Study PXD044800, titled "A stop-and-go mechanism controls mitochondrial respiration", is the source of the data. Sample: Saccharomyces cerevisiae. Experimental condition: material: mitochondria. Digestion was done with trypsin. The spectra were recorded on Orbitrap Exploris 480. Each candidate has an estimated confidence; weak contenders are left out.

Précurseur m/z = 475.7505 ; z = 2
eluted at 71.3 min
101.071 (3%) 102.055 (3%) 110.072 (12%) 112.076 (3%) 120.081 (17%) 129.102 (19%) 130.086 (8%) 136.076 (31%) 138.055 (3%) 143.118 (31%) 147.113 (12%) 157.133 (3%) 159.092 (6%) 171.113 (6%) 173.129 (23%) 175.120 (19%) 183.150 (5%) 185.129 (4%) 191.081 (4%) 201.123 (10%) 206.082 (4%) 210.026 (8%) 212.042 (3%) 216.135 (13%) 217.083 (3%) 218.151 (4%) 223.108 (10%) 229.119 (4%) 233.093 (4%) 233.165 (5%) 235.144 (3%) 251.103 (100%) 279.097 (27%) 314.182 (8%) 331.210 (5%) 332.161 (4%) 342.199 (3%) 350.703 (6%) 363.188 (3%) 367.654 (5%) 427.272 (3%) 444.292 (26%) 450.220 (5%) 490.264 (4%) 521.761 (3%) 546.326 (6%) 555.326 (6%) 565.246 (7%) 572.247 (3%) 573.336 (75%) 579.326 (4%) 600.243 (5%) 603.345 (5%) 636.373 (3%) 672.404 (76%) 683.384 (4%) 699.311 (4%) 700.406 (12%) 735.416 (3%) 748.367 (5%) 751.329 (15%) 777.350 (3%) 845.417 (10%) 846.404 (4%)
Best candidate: DYVELK[Formyl]R
Posterior probability: 0.90
Could also be: none
Modifications: formylation on K6
Precursor error: -0.5 ppm
Backbone bonds with an ion: 5 of 6
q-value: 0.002
Protein: Prohibitin-2 (PHB2, P50085)
Residues: 264-270
Residues whose order the peaks leave open: D1-Y2
What each peak is: 175.120 [y1], 331.210 [y2], 444.292 [y3], 573.336 [y4], 672.404 [y5], 279.097 [b2], 314.182 [y2-NH3], 427.272 [y3-NH3], 555.326 [y4-H2O], 251.103 [a2], 201.123 [internal VE-CO], 229.119 [internal VE], 102.055 [immonium E], 136.076 [immonium Y]